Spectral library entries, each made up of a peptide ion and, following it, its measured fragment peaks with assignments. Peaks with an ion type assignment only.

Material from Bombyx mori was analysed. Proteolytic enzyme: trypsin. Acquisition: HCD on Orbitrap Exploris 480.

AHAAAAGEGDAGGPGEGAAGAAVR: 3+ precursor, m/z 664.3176
add_peak(158.094, 466)(y1-NH3)  add_peak(175.120, 415)(y1)
add_peak(186.089, 491)(int AGG)  add_peak(209.104, 235)(b2)
add_peak(212.105, 79)(int GGP)  add_peak(244.095, 58)(int GEG)
add_peak(280.142, 173)(b3)  add_peak(283.142, 207)(int AGGP)
add_peak(284.127, 223)(int PGE)  add_peak(341.150, 148)(int GPGE)
add_peak(345.226, 82)(y3)  add_peak(351.180, 165)(b4)
add_peak(416.264, 58)(y4)  add_peak(417.188, 64)(b10-H2O(2+))
add_peak(422.217, 235)(b5)  add_peak(469.247, 67)(y11-H2O(2+))
add_peak(473.286, 318)(y5)  add_peak(478.255, 372)(y11(2+))
add_peak(493.256, 262)(b6)  add_peak(544.326, 389)(y6)
add_peak(550.281, 126)(b7)  add_peak(615.364, 183)(y7)
add_peak(672.384, 999)(y8)  add_peak(679.322, 130)(b8)
add_peak(736.340, 62)(b9)  add_peak(801.426, 243)(y9)
add_peak(851.373, 259)(b10)  add_peak(858.449, 388)(y10)
add_peak(922.409, 132)(b11)  add_peak(955.505, 417)(y11)
add_peak(979.434, 160)(b12)  add_peak(1012.526, 101)(y12)
add_peak(1036.448, 330)(b13)  add_peak(1069.549, 184)(y13)
Confidence: confident, 99%

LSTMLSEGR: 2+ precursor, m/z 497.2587
add_peak(104.054, 161)(Imm-M)  add_peak(112.088, 150)(Imm-R-NH3)
add_peak(158.093, 238)(y1-NH3)  add_peak(173.130, 309)(a2)
add_peak(175.120, 873)(y1)  add_peak(183.114, 200)(b2-H2O)
add_peak(201.125, 999)(b2)  add_peak(232.142, 384)(y2)
add_peak(284.164, 232)(b3-H2O)  add_peak(448.215, 651)(y4)
add_peak(561.304, 820)(y5)  add_peak(692.344, 494)(y6)
add_peak(793.395, 537)(y7)  add_peak(880.426, 516)(y8)
Confidence: confident, 99%

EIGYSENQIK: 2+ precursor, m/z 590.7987
add_peak(129.103, 999)(y1-H2O)  add_peak(130.087, 185)(y1-NH3)
add_peak(136.077, 864)(Imm-Y)  add_peak(147.114, 383)(y1)
add_peak(215.140, 639)(a2)  add_peak(225.124, 132)(b2-H2O)
add_peak(243.139, 137)(b2)  add_peak(260.198, 66)(y2)
add_peak(445.208, 226)(b4-H2O)  add_peak(459.187, 96)(int SENQ)
add_peak(463.218, 319)(b4)  add_peak(502.305, 65)(y4)
add_peak(613.336, 62)(y5-H2O)  add_peak(631.346, 59)(y5)
add_peak(718.379, 347)(y6)  add_peak(881.448, 53)(y7)
add_peak(938.464, 301)(y8)
Confidence: confident, 99%

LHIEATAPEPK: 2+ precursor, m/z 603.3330
add_peak(129.103, 394)(y1-H2O)  add_peak(130.087, 195)(y1-NH3)
add_peak(147.114, 364)(y1)  add_peak(223.157, 327)(a2)
add_peak(226.157, 106)(y2-H2O)  add_peak(244.167, 656)(y2)
add_peak(251.152, 999)(b2)  add_peak(364.238, 184)(b3)
add_peak(373.172, 56)(int EATA)  add_peak(470.266, 301)(y4)
add_peak(541.305, 70)(y5)  add_peak(546.793, 150)(y10(2+))
add_peak(642.351, 63)(y6)  add_peak(647.354, 38)(b6-H2O)
add_peak(718.399, 65)(b7-H2O)  add_peak(736.412, 66)(b7)
add_peak(824.425, 54)(y8-H2O)  add_peak(842.433, 306)(y8)
add_peak(955.518, 441)(y9)  add_peak(962.505, 30)(b9)
Confidence: confident, 99%

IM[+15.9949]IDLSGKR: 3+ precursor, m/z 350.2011
add_peak(158.094, 29)(y1-NH3)  add_peak(173.132, 24)(int LS-CO)
add_peak(175.120, 412)(y1)  add_peak(180.624, 54)(y3(2+))
add_peak(186.127, 32)(int GK)  add_peak(197.130, 137)(b2-CH4SO)
add_peak(201.125, 170)(int LS)  add_peak(224.140, 90)(y4(2+))
add_peak(229.120, 111)(int ID)  add_peak(233.134, 504)(a2)
add_peak(261.128, 211)(b2)  add_peak(280.682, 81)(y5(2+))
add_peak(286.186, 21)(y2-NH3)  add_peak(303.216, 56)(y2)
add_peak(328.869, 28)(p-CH4SO(3+))  add_peak(338.195, 48)(y6(2+))
add_peak(343.209, 31)(y3-NH3)  add_peak(360.239, 404)(y3)
add_peak(376.157, 142)(int M[+15.9949]ID)  add_peak(394.738, 27)(y7(2+))
add_peak(425.245, 125)(b4-CH4SO)  add_peak(436.256, 88)(y8-CH4SO(2+))
add_peak(447.271, 627)(y4)  add_peak(468.254, 45)(y8(2+))
add_peak(489.245, 92)(b4)  add_peak(560.356, 425)(y5)
add_peak(657.375, 57)(y6-H2O)  add_peak(658.363, 62)(y6-NH3)
add_peak(675.383, 999)(y6)  add_peak(788.465, 90)(y7)
Confidence: confident, 99%